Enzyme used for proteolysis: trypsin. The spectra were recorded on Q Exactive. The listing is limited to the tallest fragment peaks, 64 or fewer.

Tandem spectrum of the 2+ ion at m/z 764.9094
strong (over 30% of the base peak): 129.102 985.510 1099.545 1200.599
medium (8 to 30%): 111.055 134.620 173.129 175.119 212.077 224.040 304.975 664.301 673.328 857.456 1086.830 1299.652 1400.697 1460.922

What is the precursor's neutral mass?
1527.804 Da, which is the difference m/z − 1.00728 multiplied by 2.

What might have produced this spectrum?
KTVTNGAALTAYYR
Certainty: firm, 99%

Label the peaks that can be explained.
175.119 (y1); 673.328 (y5); 857.456 (y7); 985.510 (y9); 1099.545 (y10); 1200.599 (y11); 1299.652 (y12); 1400.697 (y13)